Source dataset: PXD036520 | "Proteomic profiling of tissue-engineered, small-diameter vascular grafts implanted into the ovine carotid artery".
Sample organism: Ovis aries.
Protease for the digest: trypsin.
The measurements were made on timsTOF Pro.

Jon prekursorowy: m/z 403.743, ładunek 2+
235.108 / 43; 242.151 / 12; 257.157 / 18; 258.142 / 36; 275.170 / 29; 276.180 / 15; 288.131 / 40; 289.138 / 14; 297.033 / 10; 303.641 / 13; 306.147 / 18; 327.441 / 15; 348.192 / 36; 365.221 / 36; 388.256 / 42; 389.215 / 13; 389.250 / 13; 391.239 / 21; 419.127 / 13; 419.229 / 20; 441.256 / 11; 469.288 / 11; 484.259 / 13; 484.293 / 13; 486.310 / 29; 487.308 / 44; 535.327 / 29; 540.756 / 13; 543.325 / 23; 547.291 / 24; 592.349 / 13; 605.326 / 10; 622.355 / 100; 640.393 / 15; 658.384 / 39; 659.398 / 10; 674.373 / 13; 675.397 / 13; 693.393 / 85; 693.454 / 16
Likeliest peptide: IASFLQK
Assignment confidence: 99%
Runners-up: nothing close
Mods: none; Formula: C38H63N9O10; Theoretical neutral mass: 805.4698 Da; Backbone bonds with an ion: 5 of 6; Neutral mass: 805.471 Da
Peaks accounted for:
258.14  y2-NH3
275.17  y2
306.15  int ASF
348.19  int SFL
388.26  y3
389.22  int FLQ
419.23  b4
535.33  y4
605.33  y5-NH3
622.36  y5
693.39  y6